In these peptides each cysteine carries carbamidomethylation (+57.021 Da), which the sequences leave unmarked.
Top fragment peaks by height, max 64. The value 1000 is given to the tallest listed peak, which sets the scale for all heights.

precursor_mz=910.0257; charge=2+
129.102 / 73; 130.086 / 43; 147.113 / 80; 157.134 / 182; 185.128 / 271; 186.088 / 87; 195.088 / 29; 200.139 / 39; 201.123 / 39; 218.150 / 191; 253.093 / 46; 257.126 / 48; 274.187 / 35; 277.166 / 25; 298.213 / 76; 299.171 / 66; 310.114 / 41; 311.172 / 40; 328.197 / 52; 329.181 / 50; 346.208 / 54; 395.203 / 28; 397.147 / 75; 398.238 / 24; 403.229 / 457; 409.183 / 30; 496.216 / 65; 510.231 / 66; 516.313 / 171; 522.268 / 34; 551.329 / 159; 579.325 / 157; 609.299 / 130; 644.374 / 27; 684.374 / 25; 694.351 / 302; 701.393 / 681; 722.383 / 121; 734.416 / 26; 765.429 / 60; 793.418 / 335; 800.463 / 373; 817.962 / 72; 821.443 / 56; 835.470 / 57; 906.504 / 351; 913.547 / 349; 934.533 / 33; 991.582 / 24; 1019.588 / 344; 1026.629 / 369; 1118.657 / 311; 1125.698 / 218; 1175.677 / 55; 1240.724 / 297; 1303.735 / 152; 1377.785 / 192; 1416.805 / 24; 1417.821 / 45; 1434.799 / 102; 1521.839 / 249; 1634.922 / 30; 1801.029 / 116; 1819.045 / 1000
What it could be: {"AILSGHDVLLVGQIGQAK": "very high, 99%"}
Molecular formula: C81H139N23O24
Theoretical neutral mass: 1818.0363 Da
Share of listed intensity explained: 90%
Backbone bonds with an ion: 16 of 17
From protein: Putative Mg-chelatase subunit (NVIE_008220, A0A060HIB4)
Protein positions: 96-113
Taxon: Nitrososphaera viennensis
Order taken from the database: A1-I2
Explained peaks: 147.113 [y1 +K] | 218.150 [y2 +A] | 346.208 [y3 +Q] | 403.229 [y4 +G] | 516.313 [y5 +I] | 644.374 [y6 +Q] | 701.393 [y7 +G] | 800.463 [y8 +V] | 913.547 [y9 +L] | 1026.629 [y10 +L] | 1125.698 [y11 +V] | 1240.724 [y12 +D] | 1377.785 [y13 +H] | 1434.799 [y14 +G] | 1521.839 [y15 +S] | 1634.922 [y16 +L] | 817.962 [y16++] | 185.128 [b2 +AI] | 298.213 [b3 +L] | 579.325 [b6 +SGH] | 694.351 [b7 +D] | 793.418 [b8 +V] | 906.504 [b9 +L] | 1019.588 [b10 +L] | 1118.657 [b11 +V] | 1175.677 [b12 +G] | 1303.735 [b13 +Q] | 129.102 [y1-H2O] | 130.086 [y1-NH3] | 200.139 [y2-H2O] | 201.123 [y2-NH3] | 328.197 [y3-H2O] | 329.181 [y3-NH3] | 157.134 [a2] | 551.329 [a6] | 765.429 [a8] | 1819.045 [precursor] | 186.088 [int GQ] | 195.088 [int GH] | 253.093 [int HD] | 257.126 [int GQA] | 299.171 [int GQI] | 310.114 [int GHD] | 395.203 [int LSGH] | 397.147 [int SGHD] | 398.238 [int LVGQ] | 409.183 [int GHDV]

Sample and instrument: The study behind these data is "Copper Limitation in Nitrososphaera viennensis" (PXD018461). Taxonomy: Nitrososphaera viennensis EN76. Experimental condition: strain: EN76; material: cells; treatment: copper limitation (TETA chelator); time: 13 days; extract: TRIzol protein extract. Peptides were generated by digestion with trypsin. Instrument = Q Exactive Plus. The software merged each recognised isotope cluster into one peak at charge 1.